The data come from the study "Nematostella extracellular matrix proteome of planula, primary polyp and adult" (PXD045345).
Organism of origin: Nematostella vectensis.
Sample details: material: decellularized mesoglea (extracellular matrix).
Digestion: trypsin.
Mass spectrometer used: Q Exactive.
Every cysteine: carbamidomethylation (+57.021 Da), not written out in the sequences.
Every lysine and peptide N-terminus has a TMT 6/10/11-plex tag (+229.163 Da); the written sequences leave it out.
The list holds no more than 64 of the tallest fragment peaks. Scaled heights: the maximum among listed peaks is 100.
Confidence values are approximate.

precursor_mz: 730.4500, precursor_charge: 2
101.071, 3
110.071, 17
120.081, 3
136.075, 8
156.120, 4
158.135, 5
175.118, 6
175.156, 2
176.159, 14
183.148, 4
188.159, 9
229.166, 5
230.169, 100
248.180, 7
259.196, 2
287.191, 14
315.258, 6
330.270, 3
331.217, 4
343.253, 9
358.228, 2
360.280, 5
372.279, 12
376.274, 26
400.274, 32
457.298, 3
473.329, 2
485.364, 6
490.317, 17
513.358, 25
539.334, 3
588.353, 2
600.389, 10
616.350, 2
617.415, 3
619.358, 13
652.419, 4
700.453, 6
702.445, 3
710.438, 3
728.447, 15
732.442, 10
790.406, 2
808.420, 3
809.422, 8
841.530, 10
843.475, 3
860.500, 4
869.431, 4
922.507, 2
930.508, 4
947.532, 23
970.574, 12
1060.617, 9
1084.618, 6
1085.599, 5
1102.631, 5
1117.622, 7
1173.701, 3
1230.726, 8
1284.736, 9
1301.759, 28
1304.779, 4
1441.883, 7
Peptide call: GLISQLENK
Estimated probability: 0.99
PTMs: only the fixed ones | Calculated mass: 1458.8812 Da | Mass error: +2.9 ppm | Measured neutral mass: 1458.885 Da | Residues the ladder does not order: none
Fragment assignments:
101.071, 3 "immonium Q"
110.071, 17 "unknown"
120.081, 3 "unknown"
136.075, 8 "unknown"
156.120, 4 "unknown"
158.135, 5 "unknown"
175.118, 6 "unknown"
175.156, 2 "unknown"
176.159, 14 "unknown"
183.148, 4 "unknown"
188.159, 9 "unknown"
229.166, 5 "unknown"
230.169, 100 "cleaved tag"
248.180, 7 "unknown"
259.196, 2 "a1"
287.191, 14 "b1"
315.258, 6 "unknown"
330.270, 3 "unknown"
331.217, 4 "unknown"
343.253, 9 "unknown"
358.228, 2 "unknown"
360.280, 5 "unknown"
372.279, 12 "a2"
376.274, 26 "y1"
400.274, 32 "b2"
457.298, 3 "unknown"
473.329, 2 "unknown"
485.364, 6 "a3"
490.317, 17 "y2"
513.358, 25 "b3"
539.334, 3 "unknown"
588.353, 2 "unknown"
600.389, 10 "b4"
616.350, 2 "unknown"
617.415, 3 "unknown"
619.358, 13 "y3"
652.419, 4 "unknown"
700.453, 6 "a5"
702.445, 3 "unknown"
710.438, 3 "b5-H2O"
728.447, 15 "b5"
732.442, 10 "y4"
790.406, 2 "unknown"
808.420, 3 "unknown"
809.422, 8 "unknown"
841.530, 10 "b6"
843.475, 3 "y5-NH3"
860.500, 4 "y5"
869.431, 4 "unknown"
922.507, 2 "unknown"
930.508, 4 "y6-NH3"
947.532, 23 "y6"
970.574, 12 "b7"
1060.617, 9 "y7"
1084.618, 6 "b8"
1085.599, 5 "unknown"
1102.631, 5 "unknown"
1117.622, 7 "unknown"
1173.701, 3 "y8"
1230.726, 8 "unknown"
1284.736, 9 "unknown"
1301.759, 28 "unknown"
1304.779, 4 "unknown"
1441.883, 7 "unknown"